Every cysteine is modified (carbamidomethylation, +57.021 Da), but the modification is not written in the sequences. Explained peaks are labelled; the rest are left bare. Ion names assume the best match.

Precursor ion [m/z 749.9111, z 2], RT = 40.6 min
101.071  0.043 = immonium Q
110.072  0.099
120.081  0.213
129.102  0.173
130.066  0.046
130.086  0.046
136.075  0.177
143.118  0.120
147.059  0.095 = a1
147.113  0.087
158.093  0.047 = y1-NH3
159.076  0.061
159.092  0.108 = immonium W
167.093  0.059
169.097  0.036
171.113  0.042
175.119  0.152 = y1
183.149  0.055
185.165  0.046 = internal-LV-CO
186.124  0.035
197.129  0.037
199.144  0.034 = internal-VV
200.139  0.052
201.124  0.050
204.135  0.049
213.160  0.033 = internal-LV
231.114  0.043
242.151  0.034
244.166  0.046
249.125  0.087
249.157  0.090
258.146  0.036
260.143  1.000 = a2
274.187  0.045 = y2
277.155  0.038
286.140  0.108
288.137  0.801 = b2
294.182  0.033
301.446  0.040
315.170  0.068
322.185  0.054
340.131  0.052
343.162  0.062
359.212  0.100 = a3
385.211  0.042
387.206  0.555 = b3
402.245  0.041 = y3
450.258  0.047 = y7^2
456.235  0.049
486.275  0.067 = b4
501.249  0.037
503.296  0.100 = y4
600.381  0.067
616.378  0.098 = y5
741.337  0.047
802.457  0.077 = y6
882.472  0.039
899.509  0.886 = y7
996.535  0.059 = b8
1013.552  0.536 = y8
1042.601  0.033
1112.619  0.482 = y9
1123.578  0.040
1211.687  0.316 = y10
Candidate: [Carbamyl]-MLVVNPWLTQVR
Certainty: 80%
Precursor neutral mass: 1497.808 Da

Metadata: Source species: Equus caballus. The sample: material: embryo (conceptus). Proteins were cut into peptides with trypsin. Fragment spectra were generated by HCD and measured on Q Exactive HF.